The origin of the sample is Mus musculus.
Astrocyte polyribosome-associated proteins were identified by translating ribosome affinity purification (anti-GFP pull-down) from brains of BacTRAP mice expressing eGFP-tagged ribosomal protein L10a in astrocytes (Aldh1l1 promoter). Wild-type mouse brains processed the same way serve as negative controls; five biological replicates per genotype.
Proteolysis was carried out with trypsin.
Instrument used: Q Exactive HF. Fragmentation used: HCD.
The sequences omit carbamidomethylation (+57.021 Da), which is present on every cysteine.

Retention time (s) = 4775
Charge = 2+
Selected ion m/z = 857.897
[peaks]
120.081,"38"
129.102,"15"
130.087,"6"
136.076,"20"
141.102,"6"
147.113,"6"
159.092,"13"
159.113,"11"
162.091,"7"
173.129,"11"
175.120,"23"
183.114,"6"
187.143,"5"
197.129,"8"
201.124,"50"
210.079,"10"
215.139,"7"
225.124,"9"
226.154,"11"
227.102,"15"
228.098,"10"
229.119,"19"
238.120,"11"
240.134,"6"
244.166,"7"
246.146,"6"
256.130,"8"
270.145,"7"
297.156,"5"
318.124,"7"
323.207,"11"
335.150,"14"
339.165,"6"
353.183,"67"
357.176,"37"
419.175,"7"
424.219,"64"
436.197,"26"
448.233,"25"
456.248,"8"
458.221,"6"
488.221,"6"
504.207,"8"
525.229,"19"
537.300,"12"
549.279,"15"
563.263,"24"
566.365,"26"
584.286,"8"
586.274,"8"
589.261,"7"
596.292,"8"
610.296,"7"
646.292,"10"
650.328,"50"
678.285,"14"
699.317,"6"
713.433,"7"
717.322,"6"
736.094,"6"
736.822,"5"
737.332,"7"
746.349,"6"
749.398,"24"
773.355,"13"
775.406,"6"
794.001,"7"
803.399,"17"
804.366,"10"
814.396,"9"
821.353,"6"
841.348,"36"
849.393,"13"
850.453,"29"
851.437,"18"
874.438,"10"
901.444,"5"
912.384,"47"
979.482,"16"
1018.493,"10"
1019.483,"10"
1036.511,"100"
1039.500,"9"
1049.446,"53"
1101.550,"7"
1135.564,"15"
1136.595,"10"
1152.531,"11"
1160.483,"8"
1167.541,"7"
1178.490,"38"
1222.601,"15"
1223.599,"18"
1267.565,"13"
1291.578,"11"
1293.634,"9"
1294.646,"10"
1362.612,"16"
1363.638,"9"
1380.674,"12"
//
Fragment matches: 175.120 (y1); 335.150 (y2); 448.233 (y3); 563.263 (y4); 678.285 (y5); 841.348 (y6); 912.384 (y7); 1049.446 (y8); 525.229 (y8^2); 1178.490 (y9); 1291.578 (y10); 646.292 (y10^2); 1362.612 (y11); 225.124 (b2); 353.183 (b3); 424.219 (b4); 537.300 (b5); 803.399 (b7); 874.438 (b8); 1152.531 (b10); 1267.565 (b11); 318.124 (y2-NH3); 1160.483 (y9-H2O); 736.822 (y12-H2O^2); 737.332 (y12-NH3^2); 1019.483 (b9-H2O); 1363.638 (b12-NH3); 197.129 (a2); 775.406 (a7); 849.393 (precursor-NH3^2); 136.076 (Y immonium)
Best hit: (-17.03)-QIQALEHAYDDLCR
P(correct): 0.99
Other contenders: none
PTMs: cyclisation to pyroglutamate on the N-terminus
Chemical formula: C73H111N21O25S
Monoisotopic mass: 1713.7781 Da
Share of listed intensity explained: 40%
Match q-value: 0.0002
Source protein: Ubiquitin-like modifier-activating enzyme ATG7 (Atg7, Q9D906)
Position in protein: 172-185
Precursor neutral mass: 1713.779 Da